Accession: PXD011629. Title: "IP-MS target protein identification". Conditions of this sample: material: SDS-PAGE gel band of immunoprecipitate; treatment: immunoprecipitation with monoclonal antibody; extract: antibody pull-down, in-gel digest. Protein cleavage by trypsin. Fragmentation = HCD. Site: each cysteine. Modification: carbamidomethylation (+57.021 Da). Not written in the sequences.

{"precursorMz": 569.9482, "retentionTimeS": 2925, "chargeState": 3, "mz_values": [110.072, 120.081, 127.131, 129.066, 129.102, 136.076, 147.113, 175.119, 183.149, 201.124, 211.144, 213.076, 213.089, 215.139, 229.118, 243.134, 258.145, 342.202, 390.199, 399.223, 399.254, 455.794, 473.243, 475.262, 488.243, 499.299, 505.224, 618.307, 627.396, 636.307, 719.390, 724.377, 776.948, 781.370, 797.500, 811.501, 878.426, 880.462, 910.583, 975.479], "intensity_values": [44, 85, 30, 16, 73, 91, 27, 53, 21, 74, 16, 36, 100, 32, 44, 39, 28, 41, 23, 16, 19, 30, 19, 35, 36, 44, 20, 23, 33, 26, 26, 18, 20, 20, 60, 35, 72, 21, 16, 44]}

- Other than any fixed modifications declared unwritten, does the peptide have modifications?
  No, none.

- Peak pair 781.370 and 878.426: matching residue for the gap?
  The observed gap, 97.056, agrees with the residue mass of proline (P), 97.053.

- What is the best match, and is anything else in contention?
  IEVMYPPPYLDNEK 99%

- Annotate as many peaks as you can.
  147.113	y1
390.199	y3
505.224	y4
618.307	y5
781.370	y6
878.426	y7
975.479	y8
488.243	y8++
243.134	b2
342.202	b3
473.243	b4
636.307	b5
129.102	y1-H2O
258.145	y2-H2O
215.139	a2
136.076	Y immonium